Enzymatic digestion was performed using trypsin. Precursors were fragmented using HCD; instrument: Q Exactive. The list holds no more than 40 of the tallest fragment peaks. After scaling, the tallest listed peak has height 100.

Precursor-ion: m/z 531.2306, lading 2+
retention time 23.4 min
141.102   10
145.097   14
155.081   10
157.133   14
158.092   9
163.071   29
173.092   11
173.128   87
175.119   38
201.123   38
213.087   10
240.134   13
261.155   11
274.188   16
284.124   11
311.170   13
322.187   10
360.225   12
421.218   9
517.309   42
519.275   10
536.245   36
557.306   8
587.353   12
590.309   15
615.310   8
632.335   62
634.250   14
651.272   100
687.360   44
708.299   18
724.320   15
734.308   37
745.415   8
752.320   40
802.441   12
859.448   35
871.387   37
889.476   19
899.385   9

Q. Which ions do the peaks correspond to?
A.
m/z 163.071: y2
m/z 421.218: b3
m/z 536.245: b4
m/z 651.272: b5
m/z 752.320: b6
m/z 899.385: b7
m/z 634.250: b5-NH3
m/z 734.308: b6-H2O
m/z 724.320: a6
m/z 871.387: a7

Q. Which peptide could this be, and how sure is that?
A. RTYDDTFSG 99%

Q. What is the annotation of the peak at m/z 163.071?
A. Ion y2 is the peak at m/z 163.071: the last 2 residues (SG), charge 1+.

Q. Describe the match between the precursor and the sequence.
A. The expected m/z is 531.2304, making the error +0.5 ppm.